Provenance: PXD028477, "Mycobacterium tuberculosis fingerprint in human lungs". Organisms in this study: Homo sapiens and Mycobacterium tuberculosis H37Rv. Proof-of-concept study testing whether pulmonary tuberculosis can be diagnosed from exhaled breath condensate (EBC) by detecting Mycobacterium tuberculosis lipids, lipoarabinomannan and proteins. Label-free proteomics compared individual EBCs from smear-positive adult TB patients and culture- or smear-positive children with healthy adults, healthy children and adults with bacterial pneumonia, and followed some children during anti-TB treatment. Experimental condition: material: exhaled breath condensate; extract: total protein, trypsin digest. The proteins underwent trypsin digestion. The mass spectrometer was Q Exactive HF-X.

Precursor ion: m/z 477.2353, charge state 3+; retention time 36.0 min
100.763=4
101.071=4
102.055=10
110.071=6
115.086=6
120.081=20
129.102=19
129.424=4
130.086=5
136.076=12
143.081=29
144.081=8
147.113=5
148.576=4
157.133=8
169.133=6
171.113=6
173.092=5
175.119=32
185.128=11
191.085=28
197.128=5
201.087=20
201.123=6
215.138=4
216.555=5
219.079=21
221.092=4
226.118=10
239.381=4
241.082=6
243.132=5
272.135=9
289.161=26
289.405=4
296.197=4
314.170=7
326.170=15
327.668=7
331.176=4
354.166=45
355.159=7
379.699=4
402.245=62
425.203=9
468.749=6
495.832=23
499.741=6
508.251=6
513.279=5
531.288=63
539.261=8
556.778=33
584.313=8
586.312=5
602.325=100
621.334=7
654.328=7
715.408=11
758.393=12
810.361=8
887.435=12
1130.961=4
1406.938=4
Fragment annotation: 556.778 [y9^2], 175.119 [y1], 191.085 [a2], 219.079 [b2], 120.081 [Imm-F], 887.435 [y7], 758.393 [y6], 102.055 [Imm-E], 621.334 [y5], 355.159 [int(PQE)], 110.071 [Imm-H], 508.251 [y4], 499.741 [y8-17^2], 101.071 [Imm-Q], 379.699 [y6^2]
Ranking:
#1 SMVPQEHLDFAR [99%]
PTMs: none
Source protein: Uncharacterized protein (Rv1894c, O07738)
Position in protein: 91-102
Protein's organism: Mycobacterium tuberculosis